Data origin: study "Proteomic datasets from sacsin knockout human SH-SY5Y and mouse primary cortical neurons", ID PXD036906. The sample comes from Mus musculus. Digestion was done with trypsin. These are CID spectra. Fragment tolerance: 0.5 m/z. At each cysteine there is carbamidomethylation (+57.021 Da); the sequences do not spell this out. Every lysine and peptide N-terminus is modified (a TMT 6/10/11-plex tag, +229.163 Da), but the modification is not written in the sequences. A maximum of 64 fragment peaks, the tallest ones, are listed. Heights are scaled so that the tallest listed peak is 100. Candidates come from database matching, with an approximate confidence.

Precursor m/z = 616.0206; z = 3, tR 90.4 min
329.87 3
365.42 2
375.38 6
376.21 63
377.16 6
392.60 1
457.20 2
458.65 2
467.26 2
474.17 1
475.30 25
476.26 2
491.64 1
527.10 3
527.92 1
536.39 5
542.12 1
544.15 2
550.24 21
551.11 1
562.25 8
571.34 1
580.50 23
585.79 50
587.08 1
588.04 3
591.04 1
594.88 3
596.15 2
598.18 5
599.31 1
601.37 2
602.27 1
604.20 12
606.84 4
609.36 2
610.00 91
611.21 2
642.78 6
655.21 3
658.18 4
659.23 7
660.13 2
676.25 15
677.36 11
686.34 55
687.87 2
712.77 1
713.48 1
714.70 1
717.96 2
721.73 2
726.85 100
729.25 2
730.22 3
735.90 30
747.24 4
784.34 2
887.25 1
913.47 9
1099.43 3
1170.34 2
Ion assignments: 376.21 [y1 +K]; 475.30 [y2 +V]; 562.25 [y3 +S]; 676.25 [y4 +N]; 747.24 [y5 +A]; 655.21 [b4]; 913.47 [b6 +EE]; 1099.43 [b7 +W]; 550.24 [b7(2+)]; 585.79 [b8(2+) +A]; 642.78 [b9(2+) +N]; 686.34 [b10(2+) +S]; 735.90 [b11(2+) +V]; 659.23 [y4-17]; 726.85 [b11-18(2+)]; 610.00 [p-18(3+)]; 377.16 [y1+i]; 476.26 [y2+i]; 660.13 [y4-17+i]
Plausible peptides:
- AQLIEEWANSVK [almost certain]
Mods: only the fixed ones
Calculated mass: 1845.0402 Da
Matched intensity: 79%
Cleavages seen: 7 of 11
Order taken from the database: A1-I4